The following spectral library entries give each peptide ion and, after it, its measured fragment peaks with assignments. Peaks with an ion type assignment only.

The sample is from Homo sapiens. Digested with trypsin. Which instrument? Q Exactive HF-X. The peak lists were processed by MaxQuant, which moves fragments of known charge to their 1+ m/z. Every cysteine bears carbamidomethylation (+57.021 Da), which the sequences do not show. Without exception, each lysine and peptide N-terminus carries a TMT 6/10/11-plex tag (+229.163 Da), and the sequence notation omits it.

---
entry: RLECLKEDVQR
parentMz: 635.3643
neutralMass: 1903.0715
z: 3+
moz: [1518.819,1485.818,628.400,517.274,402.247,386.274,230.171,175.119,158.093,112.087,102.055,101.071]
relInt: [178,331,100,119,870,105,865,1000,140,150,99,90]
assignment: ["y_10","b_8-NH3","b_3","y_4","y_3","b_1","tag ion","y_1","y_1-NH3","imm(R-NH3)","imm(E)","imm(Q)"]
ID confidence: 99%

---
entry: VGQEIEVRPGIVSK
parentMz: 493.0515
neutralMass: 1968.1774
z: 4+
moz: [1326.835,1294.735,1266.739,1213.750,1195.738,1140.659,1084.707,829.537,643.363,615.368,562.377,514.321,486.326,463.309,386.261,385.220,376.277,329.240,301.244,230.171,102.055]
relInt: [278,300,85,975,215,110,525,203,664,278,191,543,171,1000,394,81,509,306,149,795,267]
assignment: ["y_10","b_10","a_10","y_9","y_9-H2O","b_8","y_8","y_6","b_4","a_4","y_3","b_3","a_3","y_2","b_2","int(EVR)","y_1","b_1","a_1","tag ion","imm(E)"]
ID confidence: 99%